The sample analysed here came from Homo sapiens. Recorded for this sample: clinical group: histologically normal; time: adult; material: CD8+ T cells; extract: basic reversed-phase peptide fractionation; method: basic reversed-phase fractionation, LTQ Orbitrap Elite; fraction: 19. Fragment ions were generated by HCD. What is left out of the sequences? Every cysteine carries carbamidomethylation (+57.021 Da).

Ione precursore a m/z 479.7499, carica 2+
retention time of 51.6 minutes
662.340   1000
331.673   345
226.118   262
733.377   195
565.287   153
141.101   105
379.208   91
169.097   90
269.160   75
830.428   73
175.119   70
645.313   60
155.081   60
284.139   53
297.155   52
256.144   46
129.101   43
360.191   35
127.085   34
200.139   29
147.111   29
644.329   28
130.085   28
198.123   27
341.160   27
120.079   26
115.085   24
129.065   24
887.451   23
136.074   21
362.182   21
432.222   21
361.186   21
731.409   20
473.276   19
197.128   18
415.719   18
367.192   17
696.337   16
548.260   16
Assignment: AGPAPWGFR [0.99]
Chemical formula: C46H63N13O10
Calculated mass: 957.4821 Da
Share of listed intensity explained: 89%
Bonds covered: 7 of 8
Species: Homo sapiens
Measured neutral mass: 957.485 Da
Stretches of unproven order: G7-F8
Peak labels: 175.119 y1 | 379.208 y3 | 565.287 y4 | 662.340 y5 | 331.673 y5++ | 733.377 y6 | 367.192 y6++ | 830.428 y7 | 415.719 y7++ | 887.451 y8 | 129.065 b2 | 226.118 b3 | 297.155 b4 | 362.182 y3-NH3 | 548.260 y4-NH3 | 645.313 y5-NH3 | 198.123 a3 | 269.160 a4 | 127.085 int(GP-CO) | 141.101 int(PA-CO) | 155.081 int(GP) | 169.097 int(PA) | 256.144 int(PW-CO) | 284.139 int(PW) | 341.160 int(PWG) | 120.079 immonium F